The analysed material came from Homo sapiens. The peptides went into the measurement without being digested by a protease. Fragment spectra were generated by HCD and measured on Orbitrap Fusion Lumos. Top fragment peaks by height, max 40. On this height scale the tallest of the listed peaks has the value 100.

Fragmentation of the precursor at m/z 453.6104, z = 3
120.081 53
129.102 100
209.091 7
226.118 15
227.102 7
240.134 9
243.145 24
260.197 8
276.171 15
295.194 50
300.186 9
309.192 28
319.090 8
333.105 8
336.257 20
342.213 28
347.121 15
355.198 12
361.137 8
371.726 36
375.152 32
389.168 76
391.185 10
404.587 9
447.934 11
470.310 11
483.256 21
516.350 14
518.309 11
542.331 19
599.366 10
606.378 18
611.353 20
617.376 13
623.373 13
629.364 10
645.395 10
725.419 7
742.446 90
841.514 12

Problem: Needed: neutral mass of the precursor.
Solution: Computed: 1357.809 Da. Method: (m/z − 1.00728) × 3.

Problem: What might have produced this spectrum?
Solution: FKNKVPEKQKL
Posterior probability: 99%

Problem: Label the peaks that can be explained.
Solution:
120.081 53 F immonium
129.102 100 none
209.091 7 PE-18 internal
226.118 15 none
227.102 7 PE internal
240.134 9 none
243.145 24 KN internal
260.197 8 y2
276.171 15 b2
295.194 50 none
300.186 9 b5-18^2
309.192 28 b5^2
319.090 8 none
333.105 8 none
336.257 20 none
342.213 28 NKV internal
347.121 15 none
355.198 12 PEK internal
361.137 8 none
371.726 36 y6^2
375.152 32 none
389.168 76 none
391.185 10 none
404.587 9 y10^3
447.934 11 precursor-17^3
470.310 11 KNKV internal
483.256 21 PEKQ internal
516.350 14 y4
518.309 11 b4
542.331 19 y9^2
599.366 10 b5-18
606.378 18 y10^2
611.353 20 PEKQK internal
617.376 13 b5
623.373 13 none
629.364 10 none
645.395 10 y5
725.419 7 y6-17
742.446 90 y6
841.514 12 y7